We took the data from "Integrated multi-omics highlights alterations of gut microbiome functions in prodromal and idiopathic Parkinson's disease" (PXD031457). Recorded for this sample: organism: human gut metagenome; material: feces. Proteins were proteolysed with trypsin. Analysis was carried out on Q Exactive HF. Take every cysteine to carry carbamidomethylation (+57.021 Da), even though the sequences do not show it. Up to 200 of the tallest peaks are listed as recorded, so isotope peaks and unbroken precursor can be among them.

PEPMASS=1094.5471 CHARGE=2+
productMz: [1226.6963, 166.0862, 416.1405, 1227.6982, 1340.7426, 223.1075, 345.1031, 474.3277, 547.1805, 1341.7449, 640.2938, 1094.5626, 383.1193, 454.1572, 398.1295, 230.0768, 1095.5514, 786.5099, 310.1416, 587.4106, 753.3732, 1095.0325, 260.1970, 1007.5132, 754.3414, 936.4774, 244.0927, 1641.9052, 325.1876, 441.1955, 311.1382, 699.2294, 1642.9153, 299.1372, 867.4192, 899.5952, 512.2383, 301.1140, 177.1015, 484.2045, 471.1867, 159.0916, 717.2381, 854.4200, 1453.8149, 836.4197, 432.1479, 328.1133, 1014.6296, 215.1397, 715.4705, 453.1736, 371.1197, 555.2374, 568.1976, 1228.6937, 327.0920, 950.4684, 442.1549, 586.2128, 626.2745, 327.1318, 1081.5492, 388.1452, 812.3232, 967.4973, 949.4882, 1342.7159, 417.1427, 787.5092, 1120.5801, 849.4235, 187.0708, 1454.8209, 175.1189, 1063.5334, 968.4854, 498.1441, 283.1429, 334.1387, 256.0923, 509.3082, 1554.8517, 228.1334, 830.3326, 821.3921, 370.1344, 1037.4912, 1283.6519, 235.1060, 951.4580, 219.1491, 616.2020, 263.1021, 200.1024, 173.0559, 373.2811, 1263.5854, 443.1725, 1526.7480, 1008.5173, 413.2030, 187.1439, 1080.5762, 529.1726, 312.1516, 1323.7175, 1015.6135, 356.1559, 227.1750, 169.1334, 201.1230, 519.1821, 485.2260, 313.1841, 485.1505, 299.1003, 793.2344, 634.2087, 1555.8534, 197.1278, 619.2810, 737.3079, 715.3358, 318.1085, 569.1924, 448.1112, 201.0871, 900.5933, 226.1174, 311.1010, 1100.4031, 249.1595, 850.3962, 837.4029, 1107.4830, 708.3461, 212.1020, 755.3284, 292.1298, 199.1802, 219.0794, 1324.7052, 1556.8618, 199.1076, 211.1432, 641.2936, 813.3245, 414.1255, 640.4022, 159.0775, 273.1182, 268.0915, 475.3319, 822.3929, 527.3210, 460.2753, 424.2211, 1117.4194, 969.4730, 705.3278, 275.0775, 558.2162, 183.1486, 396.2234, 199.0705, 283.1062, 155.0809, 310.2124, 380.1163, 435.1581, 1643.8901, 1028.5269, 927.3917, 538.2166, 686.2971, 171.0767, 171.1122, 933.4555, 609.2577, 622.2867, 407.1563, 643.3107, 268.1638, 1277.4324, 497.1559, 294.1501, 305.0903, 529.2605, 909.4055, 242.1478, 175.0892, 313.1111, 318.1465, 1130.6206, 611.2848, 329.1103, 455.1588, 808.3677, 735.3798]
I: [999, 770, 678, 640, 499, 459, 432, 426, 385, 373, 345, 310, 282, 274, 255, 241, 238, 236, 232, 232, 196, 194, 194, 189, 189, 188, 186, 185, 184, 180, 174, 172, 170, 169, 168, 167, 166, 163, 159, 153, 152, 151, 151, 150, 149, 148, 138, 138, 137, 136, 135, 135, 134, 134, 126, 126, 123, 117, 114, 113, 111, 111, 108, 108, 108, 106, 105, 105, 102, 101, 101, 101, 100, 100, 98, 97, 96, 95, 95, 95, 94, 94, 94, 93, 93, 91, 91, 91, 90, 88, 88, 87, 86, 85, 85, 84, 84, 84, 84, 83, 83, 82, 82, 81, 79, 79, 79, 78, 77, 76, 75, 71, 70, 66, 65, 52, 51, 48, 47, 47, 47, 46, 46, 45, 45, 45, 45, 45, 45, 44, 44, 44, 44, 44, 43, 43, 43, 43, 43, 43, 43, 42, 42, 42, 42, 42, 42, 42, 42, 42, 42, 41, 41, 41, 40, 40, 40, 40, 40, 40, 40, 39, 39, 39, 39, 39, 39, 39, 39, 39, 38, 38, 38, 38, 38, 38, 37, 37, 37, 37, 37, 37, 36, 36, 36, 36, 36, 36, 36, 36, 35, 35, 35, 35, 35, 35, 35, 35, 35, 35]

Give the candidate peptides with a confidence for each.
{"DGGDAMSTINPDDIAQITLLK": "high"}

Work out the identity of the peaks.
260.1970 y2; 373.2811 y3; 474.3277 y4; 587.4106 y5; 715.4705 y6; 786.5099 y7; 899.5952 y8; 1014.6296 y9; 1226.6963 y11; 1340.7426 y12; 1453.8149 y13; 1641.9052 y15; 173.0559 b2; 230.0768 b3; 345.1031 b4; 416.1405 b5; 547.1805 b6; 634.2087 b7; 1323.7175 y12-NH3; 1028.5269 y20-NH3 2+; 327.0920 b4-H2O; 398.1295 b5-H2O; 529.1726 b6-H2O; 616.2020 b7-H2O; 830.3326 b9-H2O; 388.1452 a5; 519.1821 a6; 244.0927 int(GDA); 301.1140 int(GGDA); 313.1841 int(IAQ); 318.1085 int(DAM); 325.1876 int(INP); 327.1318 int(NPD); 328.1133 int(PDD); 441.1955 int(PDDI); 442.1549 int(NPDD); 512.2383 int(PDDIA); 640.2938 int(PDDIAQ); 417.1427 b5 isotope; 475.3319 y4 isotope; 641.2936 int(PDDIAQ) isotope; 787.5092 y7 isotope; 900.5933 y8 isotope; 1227.6982 y11 isotope; 1228.6937 y11 2nd isotope; 1341.7449 y12 isotope; 1454.8209 y13 isotope; 1642.9153 y15 isotope

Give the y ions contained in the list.
y2, y3, y4, y5, y6, y7, y8, y9, y11, y12, y13 and y15.